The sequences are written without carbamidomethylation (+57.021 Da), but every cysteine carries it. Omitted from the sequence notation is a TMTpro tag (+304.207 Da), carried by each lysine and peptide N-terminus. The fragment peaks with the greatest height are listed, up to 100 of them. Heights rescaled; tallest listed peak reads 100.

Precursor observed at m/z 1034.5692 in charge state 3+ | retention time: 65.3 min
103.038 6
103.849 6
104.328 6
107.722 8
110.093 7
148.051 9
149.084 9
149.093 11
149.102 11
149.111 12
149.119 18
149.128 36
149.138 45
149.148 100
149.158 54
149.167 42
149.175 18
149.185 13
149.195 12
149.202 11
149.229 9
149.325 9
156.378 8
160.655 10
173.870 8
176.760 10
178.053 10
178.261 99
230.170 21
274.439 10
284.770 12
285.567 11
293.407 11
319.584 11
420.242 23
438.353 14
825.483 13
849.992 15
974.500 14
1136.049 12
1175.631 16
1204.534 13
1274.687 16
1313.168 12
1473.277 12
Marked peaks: y_4 825.483 | y_10++ 849.992 | b_1 +D 420.242 | b_10 1175.631 | b_11 +V 1274.687
Ranking: {"DAGEGGLSLAVEGPSKAEITCK": "toss-up"}
Measured neutral mass: 3100.686 Da

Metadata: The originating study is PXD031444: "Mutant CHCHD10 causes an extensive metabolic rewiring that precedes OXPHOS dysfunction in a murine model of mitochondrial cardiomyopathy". Taxonomy: Mus musculus. Sample details: material: heart. The protease here was trypsin. The spectra come from Orbitrap Fusion Lumos, and fragmentation was by HCD.